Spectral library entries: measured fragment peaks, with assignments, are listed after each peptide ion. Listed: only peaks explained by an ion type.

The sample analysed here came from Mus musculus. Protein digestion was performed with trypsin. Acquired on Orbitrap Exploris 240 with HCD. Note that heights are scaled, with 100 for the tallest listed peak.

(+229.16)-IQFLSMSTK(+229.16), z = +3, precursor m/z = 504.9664
    [120.080,59] = imm. F
    [183.112,3] = int LS-H2O
    [191.084,11] = int SM-CO
    [201.068,1] = int SM-H2O
    [201.122,3] = int LS
    [219.079,5] = int SM
    [230.160,3] = y2-H2O²⁺
    [230.169,43] = tag ion
    [273.675,2] = y3-H2O²⁺
    [315.258,6] = a1
    [330.179,3] = int FLS-H2O
    [343.254,23] = b1
    [348.190,2] = int FLS
    [359.247,2] = y1-NH3
    [376.275,63] = y1
    [443.317,5] = a2
    [459.312,4] = y2-H2O
    [471.312,100] = b2
    [477.322,40] = y2
    [546.341,3] = y3-H2O
    [564.354,82] = y3
    [590.385,27] = a3
    [601.352,2] = b3-NH3
    [618.380,89] = b3
    [677.380,2] = y4-H2O
    [695.394,16] = y4
    [703.468,7] = a4
    [731.464,35] = b4
    [764.416,6] = y5-H2O
    [782.426,30] = y5
    [790.502,5] = a5
    [800.485,29] = b5-H2O
    [818.495,29] = b5
    [1018.555,2] = b7-H2O
Match probability: 0.99

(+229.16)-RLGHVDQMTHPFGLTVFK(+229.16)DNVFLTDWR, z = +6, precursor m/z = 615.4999
    [110.071,53] = imm. H
    [120.081,100] = imm. F
    [158.092,6] = y1-NH3
    [159.091,21] = imm. W
    [175.119,22] = y1
    [230.170,29] = tag ion
    [302.150,11] = int PFG
    [361.198,57] = y2
    [445.259,6] = b6-H2O²⁺
    [454.268,16] = b6²⁺
    [468.916,15] = b10³⁺
    [474.267,10] = int NVFL
    [476.226,6] = y3
    [518.297,9] = b7²⁺
    [550.289,8] = b12³⁺
    [569.298,25] = b13³⁺
    [577.271,21] = y4
    [583.815,8] = b8²⁺
    [606.992,8] = b14³⁺
    [620.362,9] = int FK(+229.16)D
    [625.338,12] = b9-H2O²⁺
    [634.341,16] = b9²⁺
    [690.355,25] = y5
    [702.871,31] = b10²⁺
    [734.405,7] = int FK(+229.16)DN
    [837.425,25] = y6
    [907.523,21] = b6
    [1267.679,6] = b9
Match probability: 0.99

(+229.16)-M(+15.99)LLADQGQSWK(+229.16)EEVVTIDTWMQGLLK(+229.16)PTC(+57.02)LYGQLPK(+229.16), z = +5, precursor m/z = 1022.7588
    [136.076,9] = imm. Y
    [159.091,33] = imm. W
    [186.087,7] = int QG
    [230.170,27] = tag ion
    [237.167,8] = y2²⁺
    [260.106,4] = int MQ
    [288.134,2] = int TW
    [317.127,3] = int MQG
    [349.150,3] = int YGQ
    [359.138,3] = int PTC(+57.02)
    [376.276,12] = y1
    [431.213,3] = int TIDT
    [471.349,5] = int LK(+229.16)
    [472.222,3] = int PTC(+57.02)L
    [473.328,100] = y2
    [584.434,3] = int LLK(+229.16)
    [586.411,16] = y3
    [603.373,5] = b3
    [635.286,3] = int PTC(+57.02)LY
    [641.453,9] = int GLLK(+229.16)
    [674.410,5] = b4
    [714.469,3] = y4
    [725.439,3] = b5-CH4SO
    [771.490,18] = y5
    [789.437,8] = b5
    [866.975,9] = b11²⁺
    [882.017,14] = y11²⁺
    [917.498,4] = b6
    [934.556,5] = y6
    [938.559,9] = y12²⁺
    [974.518,3] = b7
    [995.103,4] = y13²⁺
    [996.018,15] = b13²⁺
    [1045.550,17] = b14²⁺
    [1079.136,3] = y15-NH3²⁺
    [1087.642,10] = y15²⁺
    [1095.085,17] = b15²⁺
    [1102.580,4] = b8
    [1136.608,10] = b16-H2O²⁺
    [1145.608,10] = b16²⁺
    [1153.161,9] = y16²⁺
    [1189.610,3] = b9
    [1202.158,4] = b17²⁺
    [1235.672,7] = b26³⁺
    [1259.666,8] = b18²⁺
    [1260.169,14] = b18²⁺ 13C
    [1290.706,5] = y9-H2O
    [1296.721,2] = y18²⁺
    [1301.184,11] = b19-H2O²⁺
    [1310.184,9] = b19²⁺
    [1405.771,18] = y10
Match probability: 0.99

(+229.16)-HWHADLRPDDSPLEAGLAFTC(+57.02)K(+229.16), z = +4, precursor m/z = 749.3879
    [110.071,18] = imm. H
    [120.081,65] = imm. F
    [133.043,5] = imm. C(cam)
    [143.118,7] = int GL-CO
    [159.091,6] = imm. W
    [171.112,5] = int GL
    [191.118,10] = int AF-CO
    [219.112,5] = int AF
    [221.128,8] = int FT-CO
    [230.170,56] = tag ion
    [242.150,6] = int AGL
    [249.123,6] = int FT
    [268.656,9] = y2²⁺
    [319.181,11] = y3²⁺
    [339.234,5] = a1
    [340.186,4] = int PLE
    [367.229,26] = b1
    [376.275,60] = y1
    [383.709,7] = y4-H2O²⁺
    [438.719,4] = b5²⁺
    [520.589,12] = b11³⁺
    [536.306,87] = y2
    [552.940,16] = b12³⁺
    [553.308,14] = b2
    [573.311,5] = b7²⁺
    [590.635,11] = b13³⁺
    [633.649,25] = b14³⁺
    [637.353,100] = y3
    [657.329,6] = b15³⁺
    [679.351,14] = b9²⁺
    [690.366,8] = b3
    [736.864,34] = b10²⁺
    [771.375,31] = b11-H2O²⁺
    [780.380,52] = b11²⁺
    [784.422,74] = y4
    [828.908,6] = b12²⁺
    [855.459,39] = y5
    [876.431,48] = b5
    [885.449,42] = b13²⁺
    [949.970,43] = b14²⁺
    [985.488,16] = b15²⁺
    [1004.994,7] = b16-H2O²⁺
    [1013.999,91] = b16²⁺
    [1025.569,6] = y7
    [1070.541,11] = b17²⁺
    [1071.043,15] = b17²⁺ 13C
    [1106.060,5] = b18²⁺
    [1106.568,9] = b18²⁺ 13C
    [1340.666,6] = b9-NH3
    [1341.669,9] = b9-NH3 13C
Match probability: 0.99